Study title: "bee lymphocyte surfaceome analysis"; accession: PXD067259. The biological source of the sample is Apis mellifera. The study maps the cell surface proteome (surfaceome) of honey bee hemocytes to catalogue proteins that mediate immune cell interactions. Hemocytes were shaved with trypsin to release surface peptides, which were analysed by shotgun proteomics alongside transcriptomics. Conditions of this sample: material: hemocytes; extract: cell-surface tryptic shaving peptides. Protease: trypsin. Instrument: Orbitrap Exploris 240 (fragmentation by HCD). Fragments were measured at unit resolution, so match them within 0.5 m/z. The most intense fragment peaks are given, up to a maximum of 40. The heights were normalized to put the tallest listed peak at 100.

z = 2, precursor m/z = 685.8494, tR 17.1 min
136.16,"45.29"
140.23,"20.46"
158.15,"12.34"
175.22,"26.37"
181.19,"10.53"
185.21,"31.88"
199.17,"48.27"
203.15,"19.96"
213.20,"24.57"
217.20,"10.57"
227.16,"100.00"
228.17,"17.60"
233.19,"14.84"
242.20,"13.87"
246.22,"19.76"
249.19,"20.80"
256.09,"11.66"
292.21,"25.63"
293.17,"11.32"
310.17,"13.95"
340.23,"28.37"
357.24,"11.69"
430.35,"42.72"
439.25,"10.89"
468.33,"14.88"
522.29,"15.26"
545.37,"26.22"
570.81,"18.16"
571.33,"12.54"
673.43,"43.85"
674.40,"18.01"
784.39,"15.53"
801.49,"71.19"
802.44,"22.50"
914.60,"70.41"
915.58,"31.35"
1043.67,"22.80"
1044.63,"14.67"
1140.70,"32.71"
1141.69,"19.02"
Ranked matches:
  ETPELQQDAIAR: confident
Molecular formula: C57H95N17O22
Backbone bonds with an ion: 9 of 11
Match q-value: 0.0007
From protein: Alpha-tocopherol transfer protein isoform X1 (408361, A0A7M7GTT6)
Measured neutral mass: 1369.684 Da
Order not fixed by the main ion series: E1-T2, A9-I10
Ions assigned: y1-17 = 158.15; y1 = 175.22; a2 = 203.15; b2-18 = 213.20; y2 = 246.22; b3-18 = 310.17; y4 = 430.35; b4-18 = 439.25; y9^2+ = 522.29; y5 = 545.37; y10^2+ = 570.81; y6 = 673.43; y6 isotope = 674.40; y7-17 = 784.39; y7 = 801.49; y7 isotope = 802.44; y8 = 914.60; y8 isotope = 915.58; y9 = 1043.67; y9 isotope = 1044.63; y10 = 1140.70; y10 isotope = 1141.69